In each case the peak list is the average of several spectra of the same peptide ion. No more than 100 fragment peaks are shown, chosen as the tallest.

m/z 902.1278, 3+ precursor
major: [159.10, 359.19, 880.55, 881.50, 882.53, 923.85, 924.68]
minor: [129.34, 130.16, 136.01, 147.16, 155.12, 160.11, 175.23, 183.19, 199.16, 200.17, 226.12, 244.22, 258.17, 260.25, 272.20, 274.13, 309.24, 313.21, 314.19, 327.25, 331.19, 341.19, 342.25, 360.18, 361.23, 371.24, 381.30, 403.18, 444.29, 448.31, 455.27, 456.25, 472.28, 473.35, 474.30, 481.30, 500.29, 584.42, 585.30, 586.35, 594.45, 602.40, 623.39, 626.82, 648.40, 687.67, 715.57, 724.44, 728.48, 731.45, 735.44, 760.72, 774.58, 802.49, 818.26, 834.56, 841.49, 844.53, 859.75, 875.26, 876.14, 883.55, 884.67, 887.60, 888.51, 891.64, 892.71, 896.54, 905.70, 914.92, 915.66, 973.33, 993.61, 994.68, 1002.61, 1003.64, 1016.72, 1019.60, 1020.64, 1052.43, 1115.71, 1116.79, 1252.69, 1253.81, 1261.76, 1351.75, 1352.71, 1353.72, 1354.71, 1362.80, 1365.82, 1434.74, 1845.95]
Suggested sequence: QASGEEASVPPNATLHIDLQVVSWR, firm
Modifications: none; Formula: C118H186N34O39; Calculated mass: 2703.3616 Da
Ions assigned: 159.10 immonium W, 175.23 y1, 183.19 b2-NH3, 200.17 b2, 327.25 b4-NH3, 444.29 y7^2, 448.31 y3, 455.27 b5-H2O, 456.25 b5-NH3, 585.30 b6-NH3, 602.40 b6, 760.72 y13-H2O^2, 774.58 y6, 841.49 b9-H2O, 875.26 y15^2, 887.60 y7, 888.51 y7 iso1, 896.54 precursor-H2O^3, 914.92 y16-H2O^2 or y16-NH3^2, 923.85 y16^2, 973.33 y17^2, 1002.61 y8, 1003.64 y8 iso1, 1016.72 y18^2, 1115.71 y9, 1252.69 y10, 1253.81 y10 iso1, 1365.82 y11, 1434.74 b15-H2O

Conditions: Sampled organism(s): Zea mays. The spectra were recorded with HCD fragmentation. Fragment m/z values are accurate only to about 0.5.